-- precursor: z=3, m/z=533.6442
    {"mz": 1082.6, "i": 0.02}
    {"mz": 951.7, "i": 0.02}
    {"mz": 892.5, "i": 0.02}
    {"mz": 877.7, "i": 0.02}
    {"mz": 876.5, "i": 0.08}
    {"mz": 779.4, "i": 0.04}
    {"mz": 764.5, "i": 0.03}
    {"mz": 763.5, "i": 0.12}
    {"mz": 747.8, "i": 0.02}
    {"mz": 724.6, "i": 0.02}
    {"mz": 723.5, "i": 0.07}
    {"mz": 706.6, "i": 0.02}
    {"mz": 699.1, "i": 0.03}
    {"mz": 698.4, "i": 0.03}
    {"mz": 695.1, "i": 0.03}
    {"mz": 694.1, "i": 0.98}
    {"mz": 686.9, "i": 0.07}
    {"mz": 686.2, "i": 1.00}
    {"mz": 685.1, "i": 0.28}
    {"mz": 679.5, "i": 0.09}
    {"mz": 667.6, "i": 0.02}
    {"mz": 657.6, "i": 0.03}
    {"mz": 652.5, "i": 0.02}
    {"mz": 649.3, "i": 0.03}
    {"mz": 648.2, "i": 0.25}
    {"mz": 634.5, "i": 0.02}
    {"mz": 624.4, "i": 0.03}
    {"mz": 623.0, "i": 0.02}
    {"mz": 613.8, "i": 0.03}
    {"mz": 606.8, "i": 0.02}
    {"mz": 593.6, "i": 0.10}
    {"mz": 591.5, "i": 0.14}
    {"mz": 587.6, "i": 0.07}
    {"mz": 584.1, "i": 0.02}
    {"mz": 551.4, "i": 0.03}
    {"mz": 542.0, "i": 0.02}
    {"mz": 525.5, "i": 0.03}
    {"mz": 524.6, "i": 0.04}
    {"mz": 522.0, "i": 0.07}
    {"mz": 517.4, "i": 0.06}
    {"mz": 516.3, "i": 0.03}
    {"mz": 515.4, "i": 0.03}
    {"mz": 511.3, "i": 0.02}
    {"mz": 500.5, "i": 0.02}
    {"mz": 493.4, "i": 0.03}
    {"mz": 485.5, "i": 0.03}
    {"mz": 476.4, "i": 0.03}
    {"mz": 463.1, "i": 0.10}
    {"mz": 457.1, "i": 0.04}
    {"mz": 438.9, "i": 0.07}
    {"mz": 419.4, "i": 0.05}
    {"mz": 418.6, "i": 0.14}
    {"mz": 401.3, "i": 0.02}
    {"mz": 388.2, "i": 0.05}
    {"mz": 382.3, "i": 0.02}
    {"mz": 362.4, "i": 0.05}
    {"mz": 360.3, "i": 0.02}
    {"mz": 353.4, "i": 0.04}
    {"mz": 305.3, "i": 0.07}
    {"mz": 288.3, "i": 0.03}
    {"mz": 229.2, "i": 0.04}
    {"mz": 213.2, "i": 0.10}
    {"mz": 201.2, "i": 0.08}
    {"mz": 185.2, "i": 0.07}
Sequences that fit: {"LVPLQTALDMVLTGK": "99%"}
PTMs: none
Molecular formula: C72H127N17O21S
Share of listed intensity explained: 53%
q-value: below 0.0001
Precursor neutral mass: 1597.911 Da
Residues whose order the peaks leave open: L1-V2, P3-Q5, G14-K15
Assignments: a_2 (185.2), b_2 (213.2), y_3 (305.3), b_7^2 (362.4), y_7^2 (382.3), b_8^2 or y_4 (418.6), y_8^2 (438.9), b_9^2 (476.4), y_5 (517.4), b_5 (551.4), b_11^2 (591.5), b_12^2 (648.2), b_6 (652.5), y_13-H2O^2 (685.1), y_13^2 (694.1), b_13^2 (698.4), b_7 (723.5), b_7 isotope (724.6), y_7 (763.5), y_7 isotope (764.5), y_8 (876.5), y_8 isotope (877.7), b_9 (951.7), b_10 (1082.6)

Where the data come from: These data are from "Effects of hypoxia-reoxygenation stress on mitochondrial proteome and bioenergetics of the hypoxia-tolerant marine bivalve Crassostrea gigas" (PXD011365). The sample was sourced from Magallana gigas. Sample details: material: gill mitochondria; extract: phosphoprotein-enriched mitochondrial proteins. Protease for the digest: trypsin. The fragment scans are low resolution (about ±0.5 m/z).